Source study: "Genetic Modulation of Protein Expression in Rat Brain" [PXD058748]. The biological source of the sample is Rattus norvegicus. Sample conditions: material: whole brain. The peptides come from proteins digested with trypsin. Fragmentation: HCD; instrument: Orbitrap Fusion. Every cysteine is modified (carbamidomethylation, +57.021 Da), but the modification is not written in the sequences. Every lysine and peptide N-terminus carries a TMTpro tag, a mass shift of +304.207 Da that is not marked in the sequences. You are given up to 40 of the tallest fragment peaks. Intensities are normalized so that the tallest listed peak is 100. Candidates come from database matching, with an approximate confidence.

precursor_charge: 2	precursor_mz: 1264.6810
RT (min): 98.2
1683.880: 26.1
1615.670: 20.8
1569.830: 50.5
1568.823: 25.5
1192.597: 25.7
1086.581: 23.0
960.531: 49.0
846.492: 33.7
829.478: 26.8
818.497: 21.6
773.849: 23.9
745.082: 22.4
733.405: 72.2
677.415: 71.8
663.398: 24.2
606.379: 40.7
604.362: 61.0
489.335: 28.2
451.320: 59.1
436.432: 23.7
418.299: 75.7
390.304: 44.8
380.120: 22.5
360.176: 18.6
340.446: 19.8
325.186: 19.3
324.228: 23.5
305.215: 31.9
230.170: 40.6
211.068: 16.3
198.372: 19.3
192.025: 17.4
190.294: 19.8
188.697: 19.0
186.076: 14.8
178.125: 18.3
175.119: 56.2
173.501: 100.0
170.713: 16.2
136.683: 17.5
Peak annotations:
175.12,y1
829.48,y7
1086.58,y9
1568.82,y14
418.30,b1
489.34,b2
604.36,b3
733.41,b4
846.49,b5
960.53,b6
390.30,a1
818.50,a5
325.19,internal LNP
305.22,intact tag
ID: LADELNPLNASQEIELALDR (90%)
Modified residues: only the fixed ones | Formula: C103[13C]7H183N27[15N]2O38 | Calculated mass: 2527.3454 Da | Explained intensity: 42% | Backbone bonds with an ion: 9 of 19 | Source protein: RCG42534, isoform CRA_b (Ints15, A6K1L7) | Residues whose order the peaks leave open: P7-S11, Q12-E13, I14-D19